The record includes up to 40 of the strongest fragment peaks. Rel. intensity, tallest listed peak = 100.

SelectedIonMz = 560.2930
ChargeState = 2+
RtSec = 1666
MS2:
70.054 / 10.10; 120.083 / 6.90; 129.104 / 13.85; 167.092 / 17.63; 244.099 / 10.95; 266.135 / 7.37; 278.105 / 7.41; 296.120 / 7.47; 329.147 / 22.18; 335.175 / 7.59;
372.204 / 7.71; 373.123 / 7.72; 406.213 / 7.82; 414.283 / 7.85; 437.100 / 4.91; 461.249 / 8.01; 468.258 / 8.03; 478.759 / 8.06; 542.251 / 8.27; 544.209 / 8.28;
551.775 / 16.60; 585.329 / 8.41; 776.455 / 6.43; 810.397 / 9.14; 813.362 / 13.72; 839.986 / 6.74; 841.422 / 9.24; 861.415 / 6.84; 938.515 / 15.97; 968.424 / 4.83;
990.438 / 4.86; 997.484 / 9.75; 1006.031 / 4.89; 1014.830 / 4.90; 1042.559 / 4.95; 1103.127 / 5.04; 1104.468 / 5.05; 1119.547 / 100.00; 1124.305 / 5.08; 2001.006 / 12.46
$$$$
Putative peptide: KENYKKFY
Conf.: 0.90
Runners-up: nothing close
Elemental formula: C54H78N12O14 | Precursor error: -4.1 ppm | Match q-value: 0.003 | Precursor neutral mass: 1118.571 Da | Residues the ladder does not order: K1-Y4
Annotated peaks: {"329.15": "y2", "585.33": "y4", "938.52": "b7", "461.25": "b7-NH3 2+", "551.78": "p-NH3 2+", "120.08": "immonium F"}

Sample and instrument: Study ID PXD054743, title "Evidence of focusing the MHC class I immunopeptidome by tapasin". The analysed material came from Homo sapiens. Experimental condition: strain: LCL 721.220; material: B-lymphoblast cell line; genotype: HLA-B*44:02 with tapasin; extract: MHC class I immunoaffinity purified peptides, acid eluted; fraction: 1. No protease digestion was performed before the peptides were measured. Run on TripleTOF 5600.